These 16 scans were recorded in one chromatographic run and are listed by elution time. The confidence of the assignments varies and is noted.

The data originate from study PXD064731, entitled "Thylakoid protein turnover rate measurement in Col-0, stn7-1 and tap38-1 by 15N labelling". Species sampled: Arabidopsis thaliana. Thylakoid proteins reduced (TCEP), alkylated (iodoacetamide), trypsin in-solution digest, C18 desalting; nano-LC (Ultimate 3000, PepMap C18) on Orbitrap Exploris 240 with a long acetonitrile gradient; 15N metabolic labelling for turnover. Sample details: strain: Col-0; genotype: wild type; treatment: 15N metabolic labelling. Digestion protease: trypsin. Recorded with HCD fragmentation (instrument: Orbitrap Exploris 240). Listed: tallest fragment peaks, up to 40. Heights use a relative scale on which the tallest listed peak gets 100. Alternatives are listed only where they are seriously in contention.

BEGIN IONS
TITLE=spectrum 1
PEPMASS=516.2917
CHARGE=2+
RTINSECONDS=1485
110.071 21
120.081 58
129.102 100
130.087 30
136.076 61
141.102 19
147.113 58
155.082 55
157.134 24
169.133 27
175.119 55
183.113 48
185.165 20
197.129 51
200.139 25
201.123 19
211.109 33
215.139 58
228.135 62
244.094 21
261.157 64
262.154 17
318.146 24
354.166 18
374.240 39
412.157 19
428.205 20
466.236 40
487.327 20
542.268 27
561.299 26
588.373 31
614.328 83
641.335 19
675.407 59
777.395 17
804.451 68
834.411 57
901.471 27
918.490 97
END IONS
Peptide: INQ(deam)STLLNK (99%)
Explained intensity: 44%
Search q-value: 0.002
Protein: NAD(P)H-quinone oxidoreductase subunit 4L, chloroplastic (ndhE, P26289)
Protein's organism: Arabidopsis thaliana
Measured neutral mass: 1030.569 Da
Peak identities: y1 = 147.113; y2 = 261.157; y3 = 374.240; y4 = 487.327; y5 = 588.373; y6 = 675.407; y7 = 804.451; y8 = 918.490; b2 = 228.135; y1-18 = 129.102; y1-17 = 130.087; y8-17 = 901.471; b2-17 = 211.109; a2 = 200.139

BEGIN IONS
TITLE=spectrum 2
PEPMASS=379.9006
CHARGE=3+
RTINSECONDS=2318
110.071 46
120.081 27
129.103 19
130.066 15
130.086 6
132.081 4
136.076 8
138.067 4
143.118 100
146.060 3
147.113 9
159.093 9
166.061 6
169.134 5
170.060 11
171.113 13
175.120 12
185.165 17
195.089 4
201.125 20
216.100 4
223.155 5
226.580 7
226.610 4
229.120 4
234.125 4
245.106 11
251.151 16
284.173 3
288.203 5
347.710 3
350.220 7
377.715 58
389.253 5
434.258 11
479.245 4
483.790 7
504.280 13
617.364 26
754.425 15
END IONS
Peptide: GLVLHLDTIR at M+1 (99%)
Explained intensity: 66%
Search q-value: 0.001
Measured neutral mass: 1136.680 Da (M+1 peak)
Peak identities: y1 = 175.120; y2 = 288.203; y3 = 389.253; y4 = 504.280; y5 = 617.364; y6 = 754.425; y6(2+) = 377.715; y7(2+) = 434.258; y8(2+) = 483.790; b2 = 171.113; a2 = 143.118; internal-LD-28 = 201.125; internal-LH-28 = 223.155; internal-LD = 229.120; internal-LH = 251.151; internal-VLH = 350.220; imm. H = 110.071

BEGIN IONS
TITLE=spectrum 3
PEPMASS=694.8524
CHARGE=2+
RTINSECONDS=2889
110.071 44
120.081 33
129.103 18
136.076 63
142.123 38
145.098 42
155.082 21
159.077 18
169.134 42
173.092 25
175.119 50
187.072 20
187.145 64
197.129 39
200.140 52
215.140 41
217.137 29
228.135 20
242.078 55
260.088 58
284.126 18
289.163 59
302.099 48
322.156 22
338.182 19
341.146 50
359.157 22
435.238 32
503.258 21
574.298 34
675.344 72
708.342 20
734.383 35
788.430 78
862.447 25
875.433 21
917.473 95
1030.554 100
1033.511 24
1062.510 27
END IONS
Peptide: DGSVLQ(deam)LTAVDNR (99%)
Explained intensity: 58%
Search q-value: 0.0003
Measured neutral mass: 1387.690 Da
Peak identities: y1 = 175.119; y2 = 289.163; y4 = 503.258; y5 = 574.298; y6 = 675.344; y7 = 788.430; y8 = 917.473; y9 = 1030.554; b3 = 260.088; b4 = 359.157; b3-18 = 242.078; b4-18 = 341.146; internal-TA-28 = 145.098; internal-TA-18 = 155.082; internal-TA = 173.092; internal-LT-28 = 187.145; internal-LT-18 = 197.129; internal-LT = 215.140

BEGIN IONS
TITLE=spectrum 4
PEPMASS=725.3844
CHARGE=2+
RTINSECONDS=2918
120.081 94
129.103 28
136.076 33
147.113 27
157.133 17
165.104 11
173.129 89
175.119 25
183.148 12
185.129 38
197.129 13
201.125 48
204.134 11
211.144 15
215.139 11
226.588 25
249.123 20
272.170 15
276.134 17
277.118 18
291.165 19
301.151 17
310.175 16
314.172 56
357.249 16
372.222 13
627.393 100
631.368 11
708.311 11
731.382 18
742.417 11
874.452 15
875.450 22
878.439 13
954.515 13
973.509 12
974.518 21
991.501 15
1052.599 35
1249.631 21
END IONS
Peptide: TVFQVDQ(deam)GLGIGSK (80%)
Measured neutral mass: 1448.754 Da
Peak identities: y1 = 147.113; y3 = 291.165; y7 = 631.368; y9 = 875.450; y10 = 974.518; y12 = 1249.631; b2 = 201.125; y1-18 = 129.103; y8-18 = 742.417; a2 = 173.129; imm. F = 120.081

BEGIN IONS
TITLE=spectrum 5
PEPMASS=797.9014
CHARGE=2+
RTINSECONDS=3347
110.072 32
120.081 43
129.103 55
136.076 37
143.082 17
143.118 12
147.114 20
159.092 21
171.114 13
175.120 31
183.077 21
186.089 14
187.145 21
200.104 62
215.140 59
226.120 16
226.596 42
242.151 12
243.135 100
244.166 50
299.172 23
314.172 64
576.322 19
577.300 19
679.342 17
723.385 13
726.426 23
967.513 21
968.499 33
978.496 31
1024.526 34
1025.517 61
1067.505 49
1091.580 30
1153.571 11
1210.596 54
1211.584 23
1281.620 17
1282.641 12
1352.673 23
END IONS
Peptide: LEAAGQ(deam)GPFFGFQPK (85%); or LEAAGQGPFFGFQ(deam)PK (10%)
Too few site-determining ions to place the modification firmly.
Explained intensity: 54%
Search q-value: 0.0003
Protein: Light-harvesting complex-like protein OHP2, chloroplastic (OHP2, Q9FEC1)
Protein's organism: Arabidopsis thaliana
Measured neutral mass: 1593.788 Da
Peak identities, taking the likeliest candidate: y1 = 147.114; y2 = 244.166; y5 = 576.322; y6 = 723.385; y8 = 967.513; y9 = 1024.526; y10 = 1153.571; y11 = 1210.596; y12 = 1281.620; y13 = 1352.673; b2 = 243.135; b3 = 314.172; y1-18 = 129.103; a2 = 215.140; internal-AA = 143.082; internal-AAG = 200.104; internal-QP = 226.120; imm. F = 120.081

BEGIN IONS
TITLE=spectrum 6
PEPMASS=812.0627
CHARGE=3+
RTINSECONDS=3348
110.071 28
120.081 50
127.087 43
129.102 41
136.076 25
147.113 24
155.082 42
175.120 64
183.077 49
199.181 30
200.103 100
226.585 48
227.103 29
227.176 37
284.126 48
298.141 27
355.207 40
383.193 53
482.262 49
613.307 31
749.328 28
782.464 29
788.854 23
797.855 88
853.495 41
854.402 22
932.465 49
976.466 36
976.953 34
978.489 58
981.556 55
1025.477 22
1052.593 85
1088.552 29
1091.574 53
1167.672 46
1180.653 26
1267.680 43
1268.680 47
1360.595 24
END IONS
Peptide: KNQNQIC(cam)WIWQKVSSENDR at M+1 (45%); or KN(deam)QNQIC(cam)WIWQKVSSENDR (10%)
The extra dalton could be deamidation or an isotope peak.
Measured neutral mass: 2433.166 Da (M+1 peak)
Peak identities, taking the likeliest candidate: y1 = 175.120; y13(2+) = 854.402; b5 = 613.307

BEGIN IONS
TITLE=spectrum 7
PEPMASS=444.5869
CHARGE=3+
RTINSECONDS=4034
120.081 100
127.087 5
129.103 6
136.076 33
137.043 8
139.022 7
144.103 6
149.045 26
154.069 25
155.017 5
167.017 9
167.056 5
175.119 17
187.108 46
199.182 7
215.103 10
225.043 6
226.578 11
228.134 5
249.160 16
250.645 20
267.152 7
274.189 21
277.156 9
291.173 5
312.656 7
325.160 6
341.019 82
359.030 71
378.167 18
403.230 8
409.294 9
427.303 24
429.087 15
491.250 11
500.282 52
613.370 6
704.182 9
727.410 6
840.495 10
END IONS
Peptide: DVYLLNLPEVR at M+1 (99%)
Explained intensity: 34%
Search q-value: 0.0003
Measured neutral mass: 1330.739 Da (M+1 peak)
Peak identities: y1 = 175.119; y2 = 274.189; y3 = 403.230; y4 = 500.282; y4(2+) = 250.645; y5 = 613.370; y6 = 727.410; y7 = 840.495; b2 = 215.103; b3 = 378.167; b4 = 491.250; a2 = 187.108; imm. Y = 136.076

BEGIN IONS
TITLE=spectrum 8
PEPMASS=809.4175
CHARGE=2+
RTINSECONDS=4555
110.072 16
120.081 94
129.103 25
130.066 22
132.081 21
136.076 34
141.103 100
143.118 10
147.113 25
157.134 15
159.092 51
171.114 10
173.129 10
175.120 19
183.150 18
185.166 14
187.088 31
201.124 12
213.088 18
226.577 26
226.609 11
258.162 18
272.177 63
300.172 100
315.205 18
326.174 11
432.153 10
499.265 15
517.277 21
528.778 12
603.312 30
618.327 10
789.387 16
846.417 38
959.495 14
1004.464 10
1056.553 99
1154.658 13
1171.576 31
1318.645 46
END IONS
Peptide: LWFDPLGWGSGSPAK (99%)
Explained intensity: 62%
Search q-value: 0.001
Measured neutral mass: 1616.820 Da
Specificity: one end was not made by the enzyme
Peak identities: y1 = 147.113; y3 = 315.205; y7 = 603.312; y8 = 789.387; y9 = 846.417; y10 = 959.495; y11 = 1056.553; y11(2+) = 528.778; y12 = 1171.576; y13 = 1318.645; b2 = 300.172; y1-18 = 129.103; y2-17 = 201.124; a2 = 272.177; internal-LG-28 = 143.118; internal-LG = 171.114; internal-DP = 213.088; internal-DPL = 326.174; imm. F = 120.081; imm. W = 159.092

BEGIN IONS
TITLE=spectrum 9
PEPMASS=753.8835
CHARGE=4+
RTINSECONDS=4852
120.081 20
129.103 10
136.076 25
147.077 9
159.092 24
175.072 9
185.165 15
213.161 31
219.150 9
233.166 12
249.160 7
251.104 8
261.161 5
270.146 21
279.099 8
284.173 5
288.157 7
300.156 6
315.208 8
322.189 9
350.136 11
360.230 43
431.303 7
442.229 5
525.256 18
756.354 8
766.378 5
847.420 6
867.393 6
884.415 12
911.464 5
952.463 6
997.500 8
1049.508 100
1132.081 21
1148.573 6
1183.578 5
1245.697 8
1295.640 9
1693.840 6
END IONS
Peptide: SSIADYIGGDLVKPDIGQWLQDVEEHK (90%)
Explained intensity: 37%
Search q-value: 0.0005
Protein: NAD(P)H-quinone oxidoreductase subunit N, chloroplastic (ndhN, Q9LVM2)
Protein's organism: Arabidopsis thaliana
Measured neutral mass: 3011.505 Da
Specificity: one end was not made by the enzyme
Peak identities: y2 = 284.173; y6 = 756.354; y7 = 884.415; y8 = 997.500; y9 = 1183.578; y14 = 1693.840; y14(2+) = 847.420; y15(2+) = 911.464; y20(2+) = 1132.081; b2 = 175.072; b3 = 288.157; y1-18 = 129.103; y7-17 = 867.393; b3-18 = 270.146; a2 = 147.077; internal-IAD = 300.156; internal-ADY = 350.136; imm. Y = 136.076; imm. W = 159.092

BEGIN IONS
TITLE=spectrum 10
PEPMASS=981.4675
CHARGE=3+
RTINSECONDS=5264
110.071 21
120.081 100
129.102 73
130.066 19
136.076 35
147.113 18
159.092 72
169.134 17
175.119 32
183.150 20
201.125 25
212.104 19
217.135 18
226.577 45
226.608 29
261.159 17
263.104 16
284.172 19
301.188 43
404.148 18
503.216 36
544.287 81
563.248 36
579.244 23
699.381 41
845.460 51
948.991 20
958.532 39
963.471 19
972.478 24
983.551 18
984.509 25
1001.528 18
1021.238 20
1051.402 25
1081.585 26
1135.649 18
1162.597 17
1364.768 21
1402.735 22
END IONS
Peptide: SKC(cam)DGMDAWIFDIDDTLLSTIPYHK at M+1 (90%)
Explained intensity: 45%
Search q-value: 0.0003
Protein: (thale cress) hypothetical protein (AXX17_At1g03340, A0A178WEF3)
Protein's organism: Arabidopsis thaliana
Measured neutral mass: 2941.381 Da (M+1 peak)
Peak identities: y1 = 147.113; y2 = 284.172; y4 = 544.287; y7 = 845.460; y8 = 958.532; y12 = 1402.735; b9 = 1051.402; y1-18 = 129.102; imm. H = 110.071; imm. F = 120.081; imm. Y = 136.076; imm. W = 159.092

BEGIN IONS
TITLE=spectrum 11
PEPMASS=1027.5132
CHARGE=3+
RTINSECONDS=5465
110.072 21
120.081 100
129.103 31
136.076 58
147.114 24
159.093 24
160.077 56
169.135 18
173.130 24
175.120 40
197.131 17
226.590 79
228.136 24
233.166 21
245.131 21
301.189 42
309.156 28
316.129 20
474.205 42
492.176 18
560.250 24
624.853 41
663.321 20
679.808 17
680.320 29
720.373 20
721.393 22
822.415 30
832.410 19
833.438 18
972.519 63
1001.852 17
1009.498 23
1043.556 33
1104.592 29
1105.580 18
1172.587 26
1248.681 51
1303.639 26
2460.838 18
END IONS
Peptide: ALDM(ox)IREDSELSALTLMEAPLVDMEIR at M+3 (55%)
Measured neutral mass: 3079.518 Da (M+3 peak)
Peak identities: y1 = 175.120; y5 = 663.321; y8 = 972.519; y9 = 1043.556; y10 = 1172.587; y11 = 1303.639; b12-18(2+) = 679.808

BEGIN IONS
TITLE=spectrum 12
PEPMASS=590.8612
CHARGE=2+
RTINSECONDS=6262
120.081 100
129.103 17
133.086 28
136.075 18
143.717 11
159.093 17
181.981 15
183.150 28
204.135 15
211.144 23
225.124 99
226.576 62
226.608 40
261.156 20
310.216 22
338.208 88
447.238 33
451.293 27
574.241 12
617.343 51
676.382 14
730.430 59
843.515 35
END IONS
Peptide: (fo)-VPLILGIWGGK (90%)
Explained intensity: 64%
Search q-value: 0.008
Measured neutral mass: 1179.708 Da
Peak identities: y2 = 204.135; y3 = 261.156; y4 = 447.238; y6 = 617.343; y7 = 730.430; y8 = 843.515; b2 = 225.124; b3 = 338.208; b4 = 451.293; y1-18 = 129.103; a3 = 310.216; internal-PL-28 = 183.150; internal-PL = 211.144; imm. W = 159.093

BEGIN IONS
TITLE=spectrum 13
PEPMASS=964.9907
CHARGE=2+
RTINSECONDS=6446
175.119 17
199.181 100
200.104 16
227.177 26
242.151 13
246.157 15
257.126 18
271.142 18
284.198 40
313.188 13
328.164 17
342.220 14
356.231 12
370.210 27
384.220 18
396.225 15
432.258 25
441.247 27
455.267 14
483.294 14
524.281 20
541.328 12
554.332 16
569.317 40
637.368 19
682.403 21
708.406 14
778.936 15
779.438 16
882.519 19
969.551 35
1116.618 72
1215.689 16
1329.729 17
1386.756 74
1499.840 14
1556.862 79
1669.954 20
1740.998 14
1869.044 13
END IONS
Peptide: LGVSIGAALGSSHWDDGQR at M+3 (35%); or FC(cam)SPPPPSSSFRLYKR at M+3 (20%)
Different peptides fit this precursor.
Measured neutral mass: 1927.967 Da (M+3 peak)
Peak identities, taking the likeliest candidate: y1 = 175.119

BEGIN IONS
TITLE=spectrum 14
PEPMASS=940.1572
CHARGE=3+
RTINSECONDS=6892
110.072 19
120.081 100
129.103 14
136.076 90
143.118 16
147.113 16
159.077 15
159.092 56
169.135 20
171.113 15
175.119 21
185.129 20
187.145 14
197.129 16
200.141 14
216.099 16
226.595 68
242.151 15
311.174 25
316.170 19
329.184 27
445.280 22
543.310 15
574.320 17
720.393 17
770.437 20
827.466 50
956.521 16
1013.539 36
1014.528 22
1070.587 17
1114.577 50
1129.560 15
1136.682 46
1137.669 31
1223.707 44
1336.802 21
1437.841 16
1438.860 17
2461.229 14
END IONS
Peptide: LAMFAMLGFFIQAYVTGEGPVENLAK at M+1 (90%)
Explained intensity: 54%
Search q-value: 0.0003
Measured neutral mass: 2817.450 Da (M+1 peak)
Peak identities: y1 = 147.113; y4 = 445.280; y5 = 574.320; y7 = 770.437; y8 = 827.466; y9 = 956.521; y10 = 1013.539; y11 = 1114.577; b2 = 185.129; b3 = 316.170; b10 = 1129.560; y1-18 = 129.103; y2-18 = 200.141; internal-LG-28 = 143.118; internal-TG = 159.077; internal-PV-28 = 169.135; internal-LG = 171.113; internal-PV = 197.129; internal-IQ = 242.151; imm. F = 120.081; imm. Y = 136.076

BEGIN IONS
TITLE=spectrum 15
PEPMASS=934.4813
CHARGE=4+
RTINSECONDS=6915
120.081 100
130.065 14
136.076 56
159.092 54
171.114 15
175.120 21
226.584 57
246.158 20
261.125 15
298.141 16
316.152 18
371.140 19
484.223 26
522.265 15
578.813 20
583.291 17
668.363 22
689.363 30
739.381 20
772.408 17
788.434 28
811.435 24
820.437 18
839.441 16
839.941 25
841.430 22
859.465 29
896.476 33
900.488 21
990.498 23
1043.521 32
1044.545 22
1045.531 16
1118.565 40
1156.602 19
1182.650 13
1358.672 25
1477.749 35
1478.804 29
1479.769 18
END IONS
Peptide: VPALGTEPMFISDLADAVVESLPYVGAMAVSNLEAR at M+2 (90%)
Explained intensity: 58%
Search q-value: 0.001
Measured neutral mass: 3733.896 Da (M+2 peak)
Peak identities: y1 = 175.120; y2 = 246.158; y6 = 689.363; y7 = 788.434; y8 = 859.465; y9 = 990.498; y11 = 1118.565; y14 = 1477.749; y14(2+) = 739.381; y16(2+) = 839.441; b7 = 668.363; b10 = 1043.521; b11 = 1156.602; b13 = 1358.672; y10-18(2+) = 522.265; internal-LG = 171.114; internal-PY = 261.125; internal-ISD-18 = 298.141; internal-ISD = 316.152; imm. F = 120.081; imm. Y = 136.076; y16(2+) 13C = 839.941

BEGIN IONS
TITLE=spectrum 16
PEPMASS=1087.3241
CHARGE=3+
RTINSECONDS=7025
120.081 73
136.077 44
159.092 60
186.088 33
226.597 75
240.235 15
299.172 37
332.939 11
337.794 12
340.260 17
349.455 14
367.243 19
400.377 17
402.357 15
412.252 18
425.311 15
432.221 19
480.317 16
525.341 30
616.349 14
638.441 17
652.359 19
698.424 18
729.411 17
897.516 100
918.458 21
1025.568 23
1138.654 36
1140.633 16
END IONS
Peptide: GQLLLIVVTPALLWVLYNILQPALNQINK at M+2 (85%); or GQLLLIVVTPALLWVLYN(deam)ILQPALNQINK at M+1 (5%)
The extra dalton could be deamidation or an isotope peak.
Explained intensity: 54%
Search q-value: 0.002
Measured neutral mass: 3258.950 Da (M+2 peak)
Peak identities, taking the likeliest candidate: y5 = 616.349; y6 = 729.411; y8 = 897.516; y9 = 1025.568; y10 = 1138.654; b2 = 186.088; b3 = 299.172; b4 = 412.252; b5 = 525.341; internal-LLL = 340.260; internal-LIVV = 425.311; imm. Y = 136.077; imm. W = 159.092